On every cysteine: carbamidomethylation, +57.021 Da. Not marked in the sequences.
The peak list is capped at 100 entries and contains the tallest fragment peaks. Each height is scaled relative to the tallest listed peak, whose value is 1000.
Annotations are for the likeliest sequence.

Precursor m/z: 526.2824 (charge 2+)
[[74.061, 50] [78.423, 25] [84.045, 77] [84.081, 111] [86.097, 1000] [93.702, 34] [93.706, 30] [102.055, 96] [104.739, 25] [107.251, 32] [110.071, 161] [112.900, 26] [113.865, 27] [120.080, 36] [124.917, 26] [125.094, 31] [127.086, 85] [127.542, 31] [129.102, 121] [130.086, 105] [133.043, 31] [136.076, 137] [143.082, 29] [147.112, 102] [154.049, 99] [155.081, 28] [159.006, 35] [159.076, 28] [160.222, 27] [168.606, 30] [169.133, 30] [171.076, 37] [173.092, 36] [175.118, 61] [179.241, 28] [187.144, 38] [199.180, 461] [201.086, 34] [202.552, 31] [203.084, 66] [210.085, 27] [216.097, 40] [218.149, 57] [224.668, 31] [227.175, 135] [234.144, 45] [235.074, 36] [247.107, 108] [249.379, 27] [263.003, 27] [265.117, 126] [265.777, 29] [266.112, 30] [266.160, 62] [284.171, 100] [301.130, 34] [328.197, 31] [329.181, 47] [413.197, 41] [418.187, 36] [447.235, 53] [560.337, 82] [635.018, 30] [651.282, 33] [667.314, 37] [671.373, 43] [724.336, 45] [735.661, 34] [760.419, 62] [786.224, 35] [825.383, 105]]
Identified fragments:
  86.097 immonium L/I
  199.180 a2
  110.071 immonium H
  136.076 immonium Y
  227.175 b2
  129.102 y1-18
  84.081 immonium K-17
  130.086 y1-17
  825.383 y7
  147.112 y1
  284.171 y2
  266.160 y2-18
  447.235 y3
  74.061 immonium T
  329.181 int(LTGG)
  724.336 y6
  413.197 y7^2+
  216.097 int(TGG)
  667.314 y5
  301.130 int(YH)
  159.076 int(TG)
Leading candidate: LLTGGYYHK
Estimated probability: 0.99
Runners-up: -
Mods: none
Formula: C50H74N12O13
Monoisotopic mass: 1050.5498 Da
Mass error: +0.4 ppm
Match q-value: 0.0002
Source protein: 4-aminobutyrate aminotransferase, mitochondrial (ABAT, A0A671UYV3)
Position in protein: 359-367
Species: Sparus aurata
Neutral mass: 1050.550 Da
Order taken from the database: G5-Y6

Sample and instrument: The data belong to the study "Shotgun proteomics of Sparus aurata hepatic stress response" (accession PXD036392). The specimen is from Sparus aurata. Conditions of this sample: material: liver; trial: net handling; time: 45 days. Proteins were cut into peptides with trypsin. Instrument used: Q Exactive.